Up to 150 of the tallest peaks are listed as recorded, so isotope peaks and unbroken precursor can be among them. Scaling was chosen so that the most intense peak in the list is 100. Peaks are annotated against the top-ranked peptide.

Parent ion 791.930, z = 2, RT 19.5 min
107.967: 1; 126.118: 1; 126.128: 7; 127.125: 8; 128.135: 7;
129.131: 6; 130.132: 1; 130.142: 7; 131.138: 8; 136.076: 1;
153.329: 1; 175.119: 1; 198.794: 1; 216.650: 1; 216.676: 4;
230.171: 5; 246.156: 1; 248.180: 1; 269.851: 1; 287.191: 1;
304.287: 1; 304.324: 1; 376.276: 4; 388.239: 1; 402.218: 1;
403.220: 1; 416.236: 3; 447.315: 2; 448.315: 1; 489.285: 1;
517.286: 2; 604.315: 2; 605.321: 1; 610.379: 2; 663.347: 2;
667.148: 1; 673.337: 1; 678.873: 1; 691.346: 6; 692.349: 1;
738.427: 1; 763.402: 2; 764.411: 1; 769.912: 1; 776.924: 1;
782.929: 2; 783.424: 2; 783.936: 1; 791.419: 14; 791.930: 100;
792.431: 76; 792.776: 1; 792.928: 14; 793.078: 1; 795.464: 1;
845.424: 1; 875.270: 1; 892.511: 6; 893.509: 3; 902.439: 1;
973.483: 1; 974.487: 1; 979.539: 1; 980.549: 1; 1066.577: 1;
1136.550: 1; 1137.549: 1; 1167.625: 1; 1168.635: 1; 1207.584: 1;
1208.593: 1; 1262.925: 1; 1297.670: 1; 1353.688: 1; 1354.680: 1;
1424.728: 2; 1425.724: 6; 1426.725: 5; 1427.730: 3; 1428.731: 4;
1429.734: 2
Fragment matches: y1 at 376.28, y2 at 447.32, y3 at 610.38, y5 at 738.43, y6 at 795.46, y7 at 892.51, y8 at 979.54, y9 at 1066.58, y10 at 1167.63, b1 at 287.19, b2 at 416.24, b3 at 517.29, b4 at 604.32, b5 at 691.35, b7 at 845.42, b8 at 902.44, b9 at 973.48, b10 at 1136.55, b11 at 1207.58, b5-H2O at 673.34, a2 at 388.24, a3 at 489.29, prec-H2O++ at 782.93, prec++ at 791.93, imm. Y at 136.08, cleaved tag at 230.17, tag reporter at 126.12, tag reporter at 126.13, tag reporter at 127.13, tag reporter at 128.14, tag reporter at 129.13, tag reporter at 130.13, tag reporter at 130.14, tag reporter at 131.14, y2 M+1 at 448.32, b4 M+1 at 605.32, b5 M+1 at 692.35, prec-H2O++ M+1 at 783.42, prec++ M+1 at 792.43, prec++ M+2 at 792.93, y7 M+1 at 893.51, b9 M+1 at 974.49, y8 M+1 at 980.55, b10 M+1 at 1137.55, y10 M+1 at 1168.64, b11 M+1 at 1208.59
Peptide candidates:
1. (tmt)-GETSSPGGAYAK(tmt), probability 99%
Chemical formula: C63[13C]8H113N15[15N]2O23 | Theoretical neutral mass: 1581.8404 Da | Matched intensity: 83% | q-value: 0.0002 | From protein: G-protein coupled receptor-associated sorting protein 1 (Gprasp1, Q920R4) | Organism: Rattus norvegicus | Residues the ladder does not order: none

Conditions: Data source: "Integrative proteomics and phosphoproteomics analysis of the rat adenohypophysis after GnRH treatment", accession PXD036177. The material is from Rattus norvegicus. Sample details: material: adenohypophysis; multiplexed conditions: negative control and GnRH (gonadorelin) treated. Proteolytic enzyme: trypsin. Run on Q Exactive HF, fragmented with HCD.